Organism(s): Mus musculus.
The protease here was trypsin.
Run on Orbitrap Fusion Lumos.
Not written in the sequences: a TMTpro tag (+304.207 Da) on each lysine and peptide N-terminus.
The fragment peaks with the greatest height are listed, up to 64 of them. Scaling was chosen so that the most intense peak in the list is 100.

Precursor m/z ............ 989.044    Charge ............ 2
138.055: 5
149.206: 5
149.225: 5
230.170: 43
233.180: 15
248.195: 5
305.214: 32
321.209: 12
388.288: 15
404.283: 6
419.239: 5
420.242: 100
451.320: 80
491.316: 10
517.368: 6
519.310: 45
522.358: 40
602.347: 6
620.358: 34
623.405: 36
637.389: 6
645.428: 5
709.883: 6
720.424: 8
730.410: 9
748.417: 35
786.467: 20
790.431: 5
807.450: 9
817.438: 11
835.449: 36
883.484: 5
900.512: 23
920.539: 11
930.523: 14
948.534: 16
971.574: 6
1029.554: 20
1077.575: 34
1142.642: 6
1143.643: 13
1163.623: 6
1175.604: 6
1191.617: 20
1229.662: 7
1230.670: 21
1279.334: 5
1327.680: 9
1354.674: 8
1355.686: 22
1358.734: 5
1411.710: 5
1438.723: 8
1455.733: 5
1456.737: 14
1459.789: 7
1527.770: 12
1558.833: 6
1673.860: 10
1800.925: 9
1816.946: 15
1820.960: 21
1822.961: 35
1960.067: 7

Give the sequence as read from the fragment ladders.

Precursor m/z 989.044 at 2+ works out to 1976.073 Da neutral mass.

y ladder, read from the C-terminal end, beginning with water plus a proton (19.018):
y1 451.320: +432.302 = K(+304.21)
y2 522.358: +71.038 = A
y3 623.405: +101.047 = T
y4 786.467: +163.062 = Y
y5 900.512: +114.045 = N
y6 1029.554: +129.042 = E
y7 1142.642: +113.088 = L/I
y8 1229.662: +87.020 = S
From the end of the y ladder to the whole peptide (MH+): 747.42 = residues left unassigned

b-ion series, N-terminus onward, starting at 1.007 (a proton):
b1 420.242: +419.235 = D with the terminal +304.21
b2 519.310: +99.068 = V
b3 620.358: +101.048 = T
b4 748.417: +128.059 = Q
b5 835.449: +87.032 = S
b6 948.534: +113.085 = L/I
b7 1077.575: +129.041 = E
b8 1191.617: +114.042 = N
b9 1354.674: +163.057 = Y
b10 1455.733: +101.059 = T
Remaining mass between the last b ion and MH+ - H2O: 503.34 = a gap that may be A + K(+304.21) (this step gives no order)

Match: DVTQSLENYTAK, calculated mass 1976.071 Da. The steps do not tell L from I, so the letters chosen there are not shown by the ladders.

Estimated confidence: 0.99
Ions assigned: 420.242 -> b1; 451.320 -> y1; 519.310 -> b2; 522.358 -> y2; 623.405 -> y3; 835.449 -> b5; 748.417 -> b4; 1077.575 -> b7; 620.358 -> b3; 305.214 -> cleaved tag; 900.512 -> y5; 786.467 -> y4; 1191.617 -> b8; 1029.554 -> y6; 948.534 -> b6; 930.523 -> b6-18; 817.438 -> b5-18; 920.539 -> a6; 491.316 -> a2; 730.410 -> b4-18; 807.450 -> a5; 720.424 -> a4; 1354.674 -> b9; 1229.662 -> y8; 1142.642 -> y7; 1163.623 -> a8; 602.347 -> b3-18; 883.484 -> y5-17; 1455.733 -> b10